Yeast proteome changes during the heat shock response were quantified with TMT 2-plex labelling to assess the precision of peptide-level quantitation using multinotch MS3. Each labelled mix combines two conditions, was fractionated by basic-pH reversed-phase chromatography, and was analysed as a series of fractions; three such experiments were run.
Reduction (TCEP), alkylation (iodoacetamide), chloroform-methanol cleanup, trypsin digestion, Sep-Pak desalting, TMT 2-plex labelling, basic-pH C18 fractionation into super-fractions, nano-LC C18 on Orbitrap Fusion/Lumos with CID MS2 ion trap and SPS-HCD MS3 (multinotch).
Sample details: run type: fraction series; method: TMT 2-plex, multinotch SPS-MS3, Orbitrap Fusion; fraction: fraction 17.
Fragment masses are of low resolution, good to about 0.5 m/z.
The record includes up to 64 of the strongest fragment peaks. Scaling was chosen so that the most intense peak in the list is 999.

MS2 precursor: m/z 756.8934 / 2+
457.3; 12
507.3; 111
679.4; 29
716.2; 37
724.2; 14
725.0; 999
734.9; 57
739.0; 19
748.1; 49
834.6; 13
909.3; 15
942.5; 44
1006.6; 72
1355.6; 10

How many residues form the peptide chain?
9 residues in total.

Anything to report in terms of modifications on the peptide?
Yes (a TMT 6/10/11-plex tag on the N-terminus, oxidation on M3 and a TMT 6/10/11-plex tag on K9).

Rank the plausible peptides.
[TMT6plex]-NLM[Oxidation]TEGDMK[TMT6plex]
ID confidence: high

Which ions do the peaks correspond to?
| m/z | ion |
|---|---|
| 507.3 | y2 |
| 1006.6 | b7 |
| 748.1 | precursor-18(2+) |
| 679.4 | y4 |
| 834.6 | b5 |
| 457.3 | b2 |

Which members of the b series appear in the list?
b2, b5 and b7.

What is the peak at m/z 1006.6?
m/z 1006.6 is due to b7, that is, the first 7 residues (NLMTEGD), charge 1+.

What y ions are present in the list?
y2 and y4.